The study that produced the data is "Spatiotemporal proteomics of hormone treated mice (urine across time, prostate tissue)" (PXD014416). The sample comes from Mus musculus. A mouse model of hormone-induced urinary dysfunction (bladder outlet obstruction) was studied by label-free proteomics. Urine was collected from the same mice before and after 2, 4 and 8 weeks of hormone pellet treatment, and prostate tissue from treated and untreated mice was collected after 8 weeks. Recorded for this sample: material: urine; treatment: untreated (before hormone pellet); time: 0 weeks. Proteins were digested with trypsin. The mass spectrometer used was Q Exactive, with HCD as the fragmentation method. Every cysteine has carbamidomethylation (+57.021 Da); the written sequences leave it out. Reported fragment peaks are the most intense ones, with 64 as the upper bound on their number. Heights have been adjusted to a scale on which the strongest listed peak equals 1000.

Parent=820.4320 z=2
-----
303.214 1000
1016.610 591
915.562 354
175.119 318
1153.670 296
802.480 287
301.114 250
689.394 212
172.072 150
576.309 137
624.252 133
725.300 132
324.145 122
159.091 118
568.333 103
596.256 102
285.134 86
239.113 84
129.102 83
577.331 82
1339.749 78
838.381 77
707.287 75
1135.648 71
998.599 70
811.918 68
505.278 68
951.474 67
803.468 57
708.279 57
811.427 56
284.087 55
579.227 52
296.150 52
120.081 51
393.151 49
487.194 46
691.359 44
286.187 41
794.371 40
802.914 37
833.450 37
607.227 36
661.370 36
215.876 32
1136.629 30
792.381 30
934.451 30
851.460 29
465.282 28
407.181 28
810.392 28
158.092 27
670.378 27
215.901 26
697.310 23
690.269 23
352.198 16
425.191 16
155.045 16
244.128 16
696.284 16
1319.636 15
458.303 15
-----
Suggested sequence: NGEWHTIILASDKR
Confidence in the match: 99%
Could also be: n/a
Modifications: none
Formula: C72H114N22O22
Monoisotopic mass: 1638.8478 Da
Mass error: +1.0 ppm
Share of listed intensity explained: 87%
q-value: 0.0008
Specificity: one end was not made by the enzyme
Residues whose order the peaks leave open: N1-G2, S11-D12
Assignments: 155.045 = b2-NH3, 158.092 = y1-NH3, 159.091 = imm. W, 172.072 = b2, 175.119 = y1, 239.113 = internal-HT, 244.128 = internal-DK, 284.087 = b3-NH3, 286.187 = y2-NH3, 296.150 = internal-WH-CO, 301.114 = b3, 303.214 = y2, 324.145 = internal-WH, 352.198 = internal-HTI, 407.181 = internal-WHT-H2O, 425.191 = internal-WHT, 465.282 = internal-HTII, 487.194 = b4, 505.278 = y4, 568.333 = y10-H2O^2+, 576.309 = y5, 596.256 = a5, 607.227 = b5-NH3, 624.252 = b5, 661.370 = y11-H2O^2+, 670.378 = y11^2+, 689.394 = y6, 697.310 = a6, 707.287 = b6-H2O, 708.279 = b6-NH3, 725.300 = b6, 802.480 = y7, 810.392 = a7, 811.427 = precursor-H2O^2+, 811.918 = precursor-NH3^2+, 838.381 = b7, 915.562 = y8, 951.474 = b8, 998.599 = y9-H2O, 1016.610 = y9, 1135.648 = y10-H2O, 1153.670 = y10, 1319.636 = b12-H2O, 1339.749 = y11